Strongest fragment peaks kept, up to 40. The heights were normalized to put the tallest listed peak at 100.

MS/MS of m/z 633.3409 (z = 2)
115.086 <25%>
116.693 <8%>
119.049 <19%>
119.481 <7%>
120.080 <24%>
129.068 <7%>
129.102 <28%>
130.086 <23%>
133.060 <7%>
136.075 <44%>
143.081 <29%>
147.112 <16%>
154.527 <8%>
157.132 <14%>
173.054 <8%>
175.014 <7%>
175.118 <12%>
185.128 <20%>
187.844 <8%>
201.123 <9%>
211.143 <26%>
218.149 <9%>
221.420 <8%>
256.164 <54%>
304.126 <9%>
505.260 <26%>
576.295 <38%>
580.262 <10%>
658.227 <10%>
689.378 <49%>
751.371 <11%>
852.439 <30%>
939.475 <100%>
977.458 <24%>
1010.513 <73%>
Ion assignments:
147.112	y1
218.149	y2
505.260	y5
576.295	y6
689.378	y7
852.439	y8
939.475	y9
1010.513	y10
143.081	b2
256.164	b3
129.102	y1-H2O
130.086	y1-NH3
201.123	y2-NH3
115.086	a2
157.132	internal AL-CO
185.128	internal AL
136.075	imm Y
Match: AALASYLATDAAK
Reliability: 99%
Chemical formula: C56H92N14O19
Mass error: +0.7 ppm
Explained intensity: 73%
Bond coverage: 9 of 12

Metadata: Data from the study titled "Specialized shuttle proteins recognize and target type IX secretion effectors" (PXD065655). Derived from Flavobacterium johnsoniae. The sample: strain: CJ1827 (streptomycin-resistant derivative of ATCC 17061); material: cell lysate; medium: Casitone Yeast Extract (CYE); extract: anti-GFP co-immunoprecipitation after DSSO cross-linking. Digested with trypsin. MS/MS acquired on Q Exactive Plus. Peaks come from MaxQuant's processed lists, in which most multiply charged fragments are given as 1+.